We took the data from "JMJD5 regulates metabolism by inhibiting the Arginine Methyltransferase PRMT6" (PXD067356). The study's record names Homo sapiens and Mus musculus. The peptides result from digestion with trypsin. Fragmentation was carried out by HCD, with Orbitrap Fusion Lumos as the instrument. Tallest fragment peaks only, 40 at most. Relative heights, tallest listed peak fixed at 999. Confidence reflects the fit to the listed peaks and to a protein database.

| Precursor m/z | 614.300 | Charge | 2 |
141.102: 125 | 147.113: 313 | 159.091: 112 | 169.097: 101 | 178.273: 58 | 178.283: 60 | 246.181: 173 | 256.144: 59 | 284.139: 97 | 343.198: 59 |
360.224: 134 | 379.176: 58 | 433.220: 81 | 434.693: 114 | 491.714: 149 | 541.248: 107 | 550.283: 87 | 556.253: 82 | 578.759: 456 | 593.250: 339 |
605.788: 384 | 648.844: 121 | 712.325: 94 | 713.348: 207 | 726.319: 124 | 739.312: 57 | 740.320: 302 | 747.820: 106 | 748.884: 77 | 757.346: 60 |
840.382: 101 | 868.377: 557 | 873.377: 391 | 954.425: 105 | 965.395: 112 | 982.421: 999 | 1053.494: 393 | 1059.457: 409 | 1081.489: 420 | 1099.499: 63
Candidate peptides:
1. REFC(+57.02)FQNVK	high, 99%
Modified residues: carbamidomethylation on C4
Chemical formula: C54H82N16O15S
Theoretical neutral mass: 1226.5866 Da
Cleavages seen: 6 of 8
Protein: Type II inositol 1,4,5-trisphosphate 5-phosphatase (INPP5B, P32019)
Species: Homo sapiens
Observed mass: 1226.585 Da
Assigned peaks:
* 982.42 = b7
* 868.38 = b6
* 1081.49 = b8
* 1053.49 = a8
* 605.79 = p-NH3²⁺
* 593.25 = b4
* 147.11 = y1
* 740.32 = b5
* 246.18 = y2
* 491.71 = b7²⁺
* 360.22 = y3
* 434.69 = b6²⁺
* 965.40 = b7-NH3
* 541.25 = b8²⁺
* 954.43 = a7
* 840.38 = a6
* 712.33 = a5
* 433.22 = b3
* 343.20 = y3-NH3